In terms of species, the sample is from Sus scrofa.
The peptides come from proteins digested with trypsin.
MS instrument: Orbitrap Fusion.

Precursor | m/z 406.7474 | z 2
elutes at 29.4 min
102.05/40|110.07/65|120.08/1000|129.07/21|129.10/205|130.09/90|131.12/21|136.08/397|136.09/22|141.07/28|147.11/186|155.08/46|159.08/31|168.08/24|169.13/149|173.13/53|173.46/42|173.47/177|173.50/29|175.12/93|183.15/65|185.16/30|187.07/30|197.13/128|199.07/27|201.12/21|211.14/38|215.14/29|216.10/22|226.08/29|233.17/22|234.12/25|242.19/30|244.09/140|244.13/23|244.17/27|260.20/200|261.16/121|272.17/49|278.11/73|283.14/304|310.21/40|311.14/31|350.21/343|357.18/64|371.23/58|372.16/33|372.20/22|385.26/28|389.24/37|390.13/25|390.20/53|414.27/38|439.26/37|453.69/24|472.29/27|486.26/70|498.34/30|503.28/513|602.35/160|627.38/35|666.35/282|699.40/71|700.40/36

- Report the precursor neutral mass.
  It is 811.480 Da, since (m/z − 1.00728) × 2 gives that value.

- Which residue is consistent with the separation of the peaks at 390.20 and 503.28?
  A difference of 113.08 is observed; it matches leucine or isoleucine (L/I), residue mass 113.08.

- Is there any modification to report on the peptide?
  Nope.

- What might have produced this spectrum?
  LPVIENK 0.90 / IPVIENK 0.05
The sequence fits with Ile and with Leu.

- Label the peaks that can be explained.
  147.11 (y1), 261.16 (y2), 390.20 (y3), 503.28 (y4), 602.35 (y5), 699.40 (y6), 350.21 (y6^2), 211.14 (b2), 310.21 (b3), 129.10 (y1-H2O), 130.09 (y1-NH3), 244.13 (y2-NH3), 486.26 (y4-NH3), 183.15 (a2), 357.18 (int. IEN), 439.26 (int. PVIE), 102.05 (immonium E)